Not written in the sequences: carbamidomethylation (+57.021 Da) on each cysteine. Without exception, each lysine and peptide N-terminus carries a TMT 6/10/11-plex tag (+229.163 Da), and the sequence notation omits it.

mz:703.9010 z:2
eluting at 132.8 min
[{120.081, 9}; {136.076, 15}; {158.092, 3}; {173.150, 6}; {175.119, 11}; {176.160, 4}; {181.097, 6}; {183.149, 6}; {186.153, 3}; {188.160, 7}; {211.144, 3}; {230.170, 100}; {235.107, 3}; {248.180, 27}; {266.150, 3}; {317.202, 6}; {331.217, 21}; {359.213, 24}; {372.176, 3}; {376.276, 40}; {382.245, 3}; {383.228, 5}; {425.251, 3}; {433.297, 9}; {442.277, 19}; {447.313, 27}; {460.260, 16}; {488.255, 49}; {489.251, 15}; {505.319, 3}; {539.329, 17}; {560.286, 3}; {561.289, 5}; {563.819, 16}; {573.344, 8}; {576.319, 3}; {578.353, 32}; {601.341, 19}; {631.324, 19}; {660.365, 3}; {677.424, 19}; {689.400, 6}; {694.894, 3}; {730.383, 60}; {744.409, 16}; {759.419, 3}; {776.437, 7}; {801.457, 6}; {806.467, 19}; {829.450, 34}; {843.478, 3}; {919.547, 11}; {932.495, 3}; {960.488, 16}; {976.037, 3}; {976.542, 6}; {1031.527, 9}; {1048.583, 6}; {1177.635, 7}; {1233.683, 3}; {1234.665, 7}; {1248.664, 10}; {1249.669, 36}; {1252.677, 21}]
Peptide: EEIEVMAK [99%]
Molecular formula: C56[13C]8H109N11[15N]2O19S
Theoretical neutral mass: 1405.7892 Da
Matched intensity: 59%
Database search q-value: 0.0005
Observed mass: 1405.787 Da
Order not fixed by the main ion series: none
What each peak is: 230.170 tag ion; 331.217 a1; 359.213 b1; 372.176 int. EIE; 376.276 y1; 447.313 y2; 460.260 a2; 488.255 b2; 573.344 a3; 578.353 y3; 601.341 b3; 677.424 y4; 694.894 p-H2O^2; 730.383 b4; 801.457 a5; 806.467 y5; 829.450 b5; 919.547 y6; 932.495 a6; 960.488 b6; 1031.527 b7; 1048.583 y7

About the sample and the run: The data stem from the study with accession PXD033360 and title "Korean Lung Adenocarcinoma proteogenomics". Organism(s): Homo sapiens. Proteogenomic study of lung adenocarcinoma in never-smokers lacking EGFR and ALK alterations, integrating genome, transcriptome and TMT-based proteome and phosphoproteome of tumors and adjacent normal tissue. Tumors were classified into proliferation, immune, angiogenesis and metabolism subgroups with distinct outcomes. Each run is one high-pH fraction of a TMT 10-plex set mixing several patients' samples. Recorded for this sample: material: lung tissue; clinical group: never-smoker lung adenocarcinoma without EGFR or ALK alteration; extract: tryptic peptides, high-pH reversed-phase fraction, global proteome; fraction: 23. The proteins underwent trypsin digestion. Spectra were acquired by HCD fragmentation; the instrument was Q Exactive.